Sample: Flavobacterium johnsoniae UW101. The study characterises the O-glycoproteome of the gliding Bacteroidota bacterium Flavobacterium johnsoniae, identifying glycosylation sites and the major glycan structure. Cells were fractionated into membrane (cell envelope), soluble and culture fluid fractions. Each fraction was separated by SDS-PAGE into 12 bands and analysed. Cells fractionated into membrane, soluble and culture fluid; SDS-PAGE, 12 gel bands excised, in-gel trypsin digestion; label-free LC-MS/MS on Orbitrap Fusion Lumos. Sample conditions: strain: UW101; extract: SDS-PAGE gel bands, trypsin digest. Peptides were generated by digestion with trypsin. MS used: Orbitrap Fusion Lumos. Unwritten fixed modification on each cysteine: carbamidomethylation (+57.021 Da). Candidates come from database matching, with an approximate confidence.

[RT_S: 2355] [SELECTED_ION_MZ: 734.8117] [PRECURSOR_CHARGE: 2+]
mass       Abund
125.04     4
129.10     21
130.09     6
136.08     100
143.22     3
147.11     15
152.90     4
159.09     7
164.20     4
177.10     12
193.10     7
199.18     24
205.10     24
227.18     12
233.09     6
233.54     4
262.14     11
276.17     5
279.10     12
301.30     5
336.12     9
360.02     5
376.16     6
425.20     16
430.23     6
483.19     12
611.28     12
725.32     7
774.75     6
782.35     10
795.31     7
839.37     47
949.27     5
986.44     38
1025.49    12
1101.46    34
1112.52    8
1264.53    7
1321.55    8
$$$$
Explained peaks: 147.11 y1 +K; 262.14 y2 +D; 425.20 y3 +Y; 611.28 y4 +W; 725.32 y5 +N; 782.35 y6 +G; 839.37 y7 +G; 986.44 y8 +F; 1101.46 y9 +D; 1264.53 y10 +Y; 1321.55 y11 +G; 205.10 b2 +FG; 483.19 b4 +YD; 129.10 y1-H2O; 130.09 y1-NH3; 177.10 a2; 279.10 int. YD; 336.12 int. GYD; 376.16 int. FGGN; 136.08 Imm-Y; 159.09 Imm-W
Candidate: FGYDFGGNWYDK
Chance of being right: 0.99
Other candidates: none
Modified residues: none
Monoisotopic mass: 1467.6095 Da
Bond coverage: 11 of 11
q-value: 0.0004
Protein: Chitinase ChiA (chiA, A5FB63)
Protein positions: 249-260
Neutral mass: 1467.609 Da
Termini: one end was not made by the enzyme